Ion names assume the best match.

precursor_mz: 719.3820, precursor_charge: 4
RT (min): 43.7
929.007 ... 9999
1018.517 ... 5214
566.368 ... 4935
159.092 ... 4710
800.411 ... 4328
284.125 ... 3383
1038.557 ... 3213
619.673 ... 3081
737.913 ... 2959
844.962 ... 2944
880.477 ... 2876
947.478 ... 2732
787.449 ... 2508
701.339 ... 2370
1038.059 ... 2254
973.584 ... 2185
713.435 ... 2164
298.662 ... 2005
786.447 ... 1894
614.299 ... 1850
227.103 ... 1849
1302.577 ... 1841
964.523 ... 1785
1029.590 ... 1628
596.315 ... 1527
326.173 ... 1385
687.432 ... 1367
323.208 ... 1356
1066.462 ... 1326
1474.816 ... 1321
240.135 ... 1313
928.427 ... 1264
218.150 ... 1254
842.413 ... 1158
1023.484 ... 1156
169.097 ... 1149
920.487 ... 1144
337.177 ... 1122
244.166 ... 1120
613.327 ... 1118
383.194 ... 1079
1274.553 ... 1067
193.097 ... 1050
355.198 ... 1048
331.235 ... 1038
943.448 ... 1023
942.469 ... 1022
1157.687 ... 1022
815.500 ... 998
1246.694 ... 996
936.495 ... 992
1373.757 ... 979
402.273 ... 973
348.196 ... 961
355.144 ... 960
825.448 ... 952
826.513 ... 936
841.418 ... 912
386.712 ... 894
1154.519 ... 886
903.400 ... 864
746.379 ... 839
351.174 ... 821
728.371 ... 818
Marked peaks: 218.150 [y2 +AK], 331.235 [y3 +L], 402.273 [y4 +A], 687.432 [y7 +TAL], 815.500 [y8 +Q], 1029.590 [y10 +DV], 1157.687 [y11 +K], 1373.757 [y13 +SE], 1474.816 [y14 +T], 737.913 [y14++], 787.449 [y15++ +V], 844.962 [y16++ +D], 880.477 [y17++ +A], 929.007 [y18++ +P], 619.673 [y18+++], 964.523 [y19++ +A], 1038.059 [y20++ +F], 701.339 [b6], 351.174 [b6++], 800.411 [b7 +V], 947.478 [b8 +F], 1018.517 [b9 +A], 920.487 [y18-NH3++], 169.097 [internal AP], 240.135 [internal APA], 284.125 [internal PAD], 383.194 [internal PADV], 1038.557 [y20++ M+1]
Peptide matches:
* KLGNNC(pam)VFAPADVTSEKDVQTALALAK - likely, 70%
* something else - unlikely, 30%

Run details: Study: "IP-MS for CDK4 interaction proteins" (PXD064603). Sample source (organism): Homo sapiens. Sample details: strain: HEK-293T; material: cells; genotype: Flag-CDK4 overexpression; treatment: anti-Flag immunoprecipitation; time: 48 h after transfection; extract: Flag M2-agarose pull-down, SDS-PAGE. Protease: trypsin. Acquisition: HCD on Orbitrap Fusion Lumos.